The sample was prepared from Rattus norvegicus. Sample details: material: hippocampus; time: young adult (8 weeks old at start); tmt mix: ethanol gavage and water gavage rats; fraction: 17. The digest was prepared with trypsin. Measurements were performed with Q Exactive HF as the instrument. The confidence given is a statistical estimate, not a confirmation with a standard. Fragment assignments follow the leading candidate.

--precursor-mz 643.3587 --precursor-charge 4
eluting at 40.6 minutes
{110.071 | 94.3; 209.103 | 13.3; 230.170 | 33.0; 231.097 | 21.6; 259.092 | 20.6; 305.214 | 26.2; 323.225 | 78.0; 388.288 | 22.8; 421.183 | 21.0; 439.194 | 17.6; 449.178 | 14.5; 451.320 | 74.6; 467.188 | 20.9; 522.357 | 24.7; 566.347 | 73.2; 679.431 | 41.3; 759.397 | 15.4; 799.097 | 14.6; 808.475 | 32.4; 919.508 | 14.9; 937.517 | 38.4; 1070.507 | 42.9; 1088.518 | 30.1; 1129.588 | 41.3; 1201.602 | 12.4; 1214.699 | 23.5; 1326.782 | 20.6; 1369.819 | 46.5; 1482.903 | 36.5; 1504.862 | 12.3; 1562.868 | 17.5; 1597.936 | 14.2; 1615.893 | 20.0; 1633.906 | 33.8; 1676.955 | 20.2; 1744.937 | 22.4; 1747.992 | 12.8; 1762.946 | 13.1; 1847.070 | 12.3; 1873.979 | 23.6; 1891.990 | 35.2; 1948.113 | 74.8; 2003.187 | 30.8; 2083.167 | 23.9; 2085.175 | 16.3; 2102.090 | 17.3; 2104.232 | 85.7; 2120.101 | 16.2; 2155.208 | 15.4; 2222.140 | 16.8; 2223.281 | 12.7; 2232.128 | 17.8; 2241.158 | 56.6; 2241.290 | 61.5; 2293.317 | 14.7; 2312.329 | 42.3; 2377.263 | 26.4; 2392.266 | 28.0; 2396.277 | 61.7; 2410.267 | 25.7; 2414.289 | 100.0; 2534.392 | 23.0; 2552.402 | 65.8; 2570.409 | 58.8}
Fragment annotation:
ion	m/z
imm. H	110.071
tag ion	305.214
int(EAHT)	439.194
y1	451.320
y2	566.347
y3	679.431
y4	808.475
y5-H2O	919.508
y5	937.517
b7-H2O	1070.507
b7	1088.518
b8	1201.602
y6	1369.819
y7	1482.903
y8	1597.936
b9-H2O	1615.893
b9	1633.906
b10-H2O	1744.937
b10	1762.946
b11-H2O	1873.979
b11	1891.990
b13-H2O	2102.090
b13	2120.101
p	2570.409
Best hit: [TMTpro]-EEAHTTDLK[TMTpro]EEIDK[TMTpro], 99%
PTMs: a TMTpro tag on the N-terminus, a TMTpro tag on K9 and a TMTpro tag on K14 | Monoisotopic mass: 2569.4057 Da | Explained intensity: 40% | Cleavages seen: 8 of 13 | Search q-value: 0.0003 | Residues whose order the peaks leave open: E1-T6